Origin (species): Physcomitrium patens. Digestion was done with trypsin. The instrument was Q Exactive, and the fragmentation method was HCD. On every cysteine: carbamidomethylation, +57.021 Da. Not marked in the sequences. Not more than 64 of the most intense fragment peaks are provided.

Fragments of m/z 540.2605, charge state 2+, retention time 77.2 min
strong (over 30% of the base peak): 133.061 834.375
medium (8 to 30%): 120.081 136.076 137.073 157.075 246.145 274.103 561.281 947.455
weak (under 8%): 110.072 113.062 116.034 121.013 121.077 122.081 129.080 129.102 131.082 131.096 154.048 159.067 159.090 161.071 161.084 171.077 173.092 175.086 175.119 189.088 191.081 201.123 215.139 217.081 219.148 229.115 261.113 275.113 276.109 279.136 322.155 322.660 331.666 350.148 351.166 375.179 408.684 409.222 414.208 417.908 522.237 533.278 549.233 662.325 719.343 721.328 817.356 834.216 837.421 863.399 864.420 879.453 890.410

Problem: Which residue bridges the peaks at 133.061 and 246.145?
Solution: The gap is 113.084, which matches leucine or isoleucine (L/I), residue mass 113.084.

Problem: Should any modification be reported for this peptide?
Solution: Modifications to report: none.

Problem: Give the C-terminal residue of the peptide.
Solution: Asparagine (N)

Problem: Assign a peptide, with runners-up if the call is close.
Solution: RGEAFTGDLN
Confidence in the match: confident

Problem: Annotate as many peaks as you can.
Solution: 116.034 y1-NH3, 120.081 imm(F), 133.061 y1, 229.115 y2-NH3, 246.145 y2, 274.103 int. TGD, 322.660 b6-H2O²⁺, 331.666 b6²⁺, 351.166 b7-H2O²⁺, 408.684 b8-H2O²⁺, 414.208 b4, 533.278 a5, 561.281 b5, 662.325 b6, 719.343 b7, 817.356 b8-NH3, 834.375 b8, 947.455 b9

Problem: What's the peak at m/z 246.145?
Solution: It is y2 at m/z 246.145: the last 2 residues (LN), charge 1+.

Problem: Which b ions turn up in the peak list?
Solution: b4, b5, b6, b7, b8 and b9.